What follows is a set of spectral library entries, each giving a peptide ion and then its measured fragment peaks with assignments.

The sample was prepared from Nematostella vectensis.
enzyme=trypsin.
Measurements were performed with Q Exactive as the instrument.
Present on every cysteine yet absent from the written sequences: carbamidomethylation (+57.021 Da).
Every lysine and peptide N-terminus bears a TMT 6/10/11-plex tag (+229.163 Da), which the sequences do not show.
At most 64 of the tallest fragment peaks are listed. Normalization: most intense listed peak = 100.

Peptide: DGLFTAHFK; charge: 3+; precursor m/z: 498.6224
110.071	100	immonium H
120.081	26	immonium F
138.066	1	?
166.061	1	?
175.118	2	?
176.159	2	?
181.108	3	AH-CO internal
188.159	1	?
192.076	2	?
209.103	5	AH internal
219.146	1	?
230.170	15	cleaved tag
231.112	3	?
255.144	3	?
257.139	4	HF-CO internal
285.134	4	HF internal
315.259	1	?
343.253	1	?
345.196	3	b1
365.218	1	?
375.272	1	?
376.275	28	y1
402.218	8	b2
487.306	8	a3
503.273	2	?
513.358	2	?
515.301	29	b3
522.340	2	?
523.343	59	y2
612.426	3	?
634.374	5	a4
654.428	2	?
660.401	32	y3
662.369	21	b4
717.411	2	?
719.385	5	?
725.510	2	?
731.423	3	?
731.438	4	y4
735.421	5	a5
745.406	16	b5-H2O
762.428	2	?
763.416	20	b5
788.449	2	?
790.427	2	?
806.458	5	a6
816.442	5	b6-H2O
832.485	3	y5
834.453	15	b6
838.548	2	?
839.545	5	?
943.516	2	a7
971.512	2	b7
979.556	1	y6
995.615	2	?
1336.718	2	?
Reliability: 0.99